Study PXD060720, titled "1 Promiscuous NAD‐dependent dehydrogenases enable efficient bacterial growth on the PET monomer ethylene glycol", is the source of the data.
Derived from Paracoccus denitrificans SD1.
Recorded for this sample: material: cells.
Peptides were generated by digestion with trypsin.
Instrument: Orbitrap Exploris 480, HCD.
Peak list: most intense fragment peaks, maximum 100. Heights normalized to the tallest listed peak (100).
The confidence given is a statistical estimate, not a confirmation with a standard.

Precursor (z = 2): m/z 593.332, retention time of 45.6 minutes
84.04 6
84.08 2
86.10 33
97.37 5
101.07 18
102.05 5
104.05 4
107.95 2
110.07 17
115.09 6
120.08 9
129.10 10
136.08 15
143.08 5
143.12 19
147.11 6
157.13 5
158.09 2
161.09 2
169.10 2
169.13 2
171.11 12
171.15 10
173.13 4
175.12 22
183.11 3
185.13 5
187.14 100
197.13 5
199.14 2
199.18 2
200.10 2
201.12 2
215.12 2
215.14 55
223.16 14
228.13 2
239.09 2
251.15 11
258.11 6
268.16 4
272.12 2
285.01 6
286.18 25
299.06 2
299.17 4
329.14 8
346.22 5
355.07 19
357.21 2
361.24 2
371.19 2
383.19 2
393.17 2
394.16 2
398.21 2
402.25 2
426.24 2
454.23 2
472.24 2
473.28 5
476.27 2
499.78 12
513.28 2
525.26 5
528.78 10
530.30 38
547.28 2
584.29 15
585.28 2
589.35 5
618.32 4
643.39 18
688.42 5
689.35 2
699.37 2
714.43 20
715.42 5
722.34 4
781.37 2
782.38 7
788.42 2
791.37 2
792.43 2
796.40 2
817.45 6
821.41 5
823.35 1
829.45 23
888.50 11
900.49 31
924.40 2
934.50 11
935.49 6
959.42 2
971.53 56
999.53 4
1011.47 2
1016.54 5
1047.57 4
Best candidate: TLAADAIGAGGIR [near certain]
Modifications: none; Calculated mass: 1184.6513 Da; Share of listed intensity explained: 60%; Backbone bonds with an ion: 9 of 12; Residues whose order the peaks leave open: T1-L2, G10-I12
Interpreted peaks: y(1) = 175.12, y(4) = 402.25, y(5) = 473.28, y(6) = 530.30, y(7) = 643.39, y(8) = 714.43, y(9) = 829.45, y(10) = 900.49, y(11) = 971.53, b(2) = 215.14, b(3) = 286.18, b(4) = 357.21, b(5) = 472.24, y(1)-NH3 = 158.09, y(6)-NH3 = 513.28, b(2)-H2O = 197.13, b(3)-H2O = 268.16, b(5)-H2O = 454.23, b(6)-H2O = 525.26, a(2) = 187.14, internal-AA-CO = 115.09, internal-AA = 143.08, internal-IG-CO = 143.12, internal-LA-CO = 157.13, internal-IG = 171.11, internal-LA = 185.13, internal-GGI = 228.13, internal-AAD = 258.11, internal-IGAG = 299.17, internal-AADA = 329.14, internal-LAAD = 371.19, immonium L/I = 86.10